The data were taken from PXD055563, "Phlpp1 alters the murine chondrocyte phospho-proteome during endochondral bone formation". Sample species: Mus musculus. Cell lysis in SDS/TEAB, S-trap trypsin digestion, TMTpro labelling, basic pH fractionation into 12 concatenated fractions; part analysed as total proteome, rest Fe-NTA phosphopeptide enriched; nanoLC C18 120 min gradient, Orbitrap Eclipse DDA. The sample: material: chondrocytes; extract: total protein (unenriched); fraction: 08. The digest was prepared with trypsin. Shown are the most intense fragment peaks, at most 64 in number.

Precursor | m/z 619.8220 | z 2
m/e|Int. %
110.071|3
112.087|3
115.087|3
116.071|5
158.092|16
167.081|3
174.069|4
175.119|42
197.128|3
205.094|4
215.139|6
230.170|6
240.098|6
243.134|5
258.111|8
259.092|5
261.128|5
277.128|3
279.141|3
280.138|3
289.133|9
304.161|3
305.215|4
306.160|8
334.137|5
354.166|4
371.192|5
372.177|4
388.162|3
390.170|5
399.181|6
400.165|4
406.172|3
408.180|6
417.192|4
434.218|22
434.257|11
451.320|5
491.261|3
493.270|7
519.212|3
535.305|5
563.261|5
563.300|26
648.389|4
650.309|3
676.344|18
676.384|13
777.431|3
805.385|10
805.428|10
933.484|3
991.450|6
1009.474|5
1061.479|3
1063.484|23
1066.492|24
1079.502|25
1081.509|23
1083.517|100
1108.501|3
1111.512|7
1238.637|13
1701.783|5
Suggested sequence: (+304.21)-EEIEQMR
Probability correct: 95%
Modified residues: a TMTpro tag on the N-terminus; Chemical formula: C45[13C]7H88N12[15N]2O18S; Monoisotopic mass: 1237.6297 Da; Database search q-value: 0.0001
Matched peaks: 112.087 = imm. R-NH3, 158.092 = y1-NH3, 175.119 = y1, 289.133 = y2-NH3, 305.215 = intact tag, 306.160 = y2, 354.166 = int(EIE-H2O), 371.192 = int(IEQ), 372.177 = int(EIE), 417.192 = y3-NH3, 434.218 = y3, 434.257 = b1, 535.305 = a2, 563.261 = y4, 563.300 = b2, 648.389 = a3, 676.344 = y5, 676.384 = b3, 777.431 = a4, 805.385 = y6, 805.428 = b4, 933.484 = b5, 1238.637 = parent